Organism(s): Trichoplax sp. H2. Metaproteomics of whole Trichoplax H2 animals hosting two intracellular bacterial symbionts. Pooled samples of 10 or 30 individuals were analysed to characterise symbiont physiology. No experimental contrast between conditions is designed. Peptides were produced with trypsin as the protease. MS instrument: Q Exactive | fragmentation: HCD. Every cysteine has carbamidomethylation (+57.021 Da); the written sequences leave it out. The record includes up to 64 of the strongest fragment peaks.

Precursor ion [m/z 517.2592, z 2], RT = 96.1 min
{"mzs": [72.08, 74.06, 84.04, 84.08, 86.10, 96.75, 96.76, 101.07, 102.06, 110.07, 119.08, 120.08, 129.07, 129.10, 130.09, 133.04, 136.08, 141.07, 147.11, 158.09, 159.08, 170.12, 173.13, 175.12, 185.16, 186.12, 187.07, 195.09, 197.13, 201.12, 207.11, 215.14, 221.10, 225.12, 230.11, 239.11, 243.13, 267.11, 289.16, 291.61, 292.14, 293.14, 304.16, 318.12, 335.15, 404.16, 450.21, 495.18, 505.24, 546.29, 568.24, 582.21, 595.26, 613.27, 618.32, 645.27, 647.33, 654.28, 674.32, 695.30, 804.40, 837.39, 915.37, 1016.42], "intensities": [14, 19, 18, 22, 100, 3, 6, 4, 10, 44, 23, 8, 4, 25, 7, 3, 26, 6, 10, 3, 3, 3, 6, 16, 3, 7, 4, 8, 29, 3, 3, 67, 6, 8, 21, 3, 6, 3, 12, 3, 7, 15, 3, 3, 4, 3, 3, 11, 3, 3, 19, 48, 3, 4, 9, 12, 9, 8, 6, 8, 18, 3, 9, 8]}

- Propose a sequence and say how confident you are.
  TQWLTDNR
Probability: 0.95
Next best: none

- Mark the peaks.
  175.12 (y1) | 289.16 (y2) | 505.24 (y4) | 618.32 (y5) | 804.40 (y6) | 230.11 (b2) | 158.09 (y1-NH3) | 74.06 (a1) | 84.04 (imm(Q-NH3)) | 86.10 (imm(L/I)) | 101.07 (imm(Q))
Looks chimeric with: ELPGHTGYLSCCR (3+), giving 243.13 (b2) | 335.15 (y2) | 495.18 (y3) | 582.21 (y4) | 695.30 (y5) | 915.37 (y7)